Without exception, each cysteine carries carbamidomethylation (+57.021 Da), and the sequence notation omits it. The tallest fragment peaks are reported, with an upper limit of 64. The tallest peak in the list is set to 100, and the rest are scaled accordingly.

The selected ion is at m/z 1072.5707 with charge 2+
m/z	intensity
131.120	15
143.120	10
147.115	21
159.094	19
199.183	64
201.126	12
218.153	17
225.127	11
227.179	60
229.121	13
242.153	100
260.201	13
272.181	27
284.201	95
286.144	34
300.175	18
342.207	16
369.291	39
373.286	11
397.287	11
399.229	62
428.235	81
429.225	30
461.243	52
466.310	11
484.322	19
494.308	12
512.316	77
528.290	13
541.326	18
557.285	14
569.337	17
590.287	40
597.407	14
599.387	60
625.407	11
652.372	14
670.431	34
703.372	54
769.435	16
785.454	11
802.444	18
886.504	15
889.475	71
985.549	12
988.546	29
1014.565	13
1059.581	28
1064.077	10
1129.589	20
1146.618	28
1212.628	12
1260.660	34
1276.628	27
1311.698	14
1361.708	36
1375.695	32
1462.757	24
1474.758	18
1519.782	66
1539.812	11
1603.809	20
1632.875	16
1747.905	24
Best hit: LQWIEVVM[+15.9949]DQTDAPELLK
How sure: very strong, 99%
Modifications: oxidation on M8
Formula: C96H154N22O31S
Monoisotopic mass: 2143.0871 Da
Precursor mass error: +18.5 ppm
Explained peaks: y1 = 147.115, y2 = 260.201, y3 = 373.286, y5 = 599.387, y7 = 785.454, y8 = 886.504, y9 = 1014.565, y10 = 1129.589, y11 = 1276.628, y12 = 1375.695, y13 = 1474.758, y14 = 1603.809, b2 = 242.153, b3 = 428.235, b4 = 541.326, b6 = 769.435, y4-H2O = 484.322, y11-CH4SO = 1212.628, y12-CH4SO = 1311.698, y14-CH4SO = 1539.812, b2-NH3 = 225.127, internal IEV = 342.207, internal WIEV = 528.290, W immonium = 159.094
Likely interfering peptide: IIGIDLGTTNSAVSVLEGGEAK, charge 2, m/z 1072.59; its peaks: y2 = 218.153, b2 = 227.179, b3 = 284.201, b4 = 397.287, y5 = 461.243, b5 = 512.316, y6 = 590.287, y7 = 703.372, y8 = 802.444, y9 = 889.475, y10 = 988.546, y11 = 1059.581, y12 = 1146.618, y13 = 1260.660, y14 = 1361.708, y15 = 1462.757, y16 = 1519.782, y17 = 1632.875, y18 = 1747.905

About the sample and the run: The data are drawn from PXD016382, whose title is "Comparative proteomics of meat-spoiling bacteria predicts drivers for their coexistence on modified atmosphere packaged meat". The sample: material: bacterial cells; medium: meat simulation medium; time: exponential growth phase. Enzyme used for proteolysis: trypsin. Mass spectrometer: Q Exactive HF-X. Fragmentation method: HCD.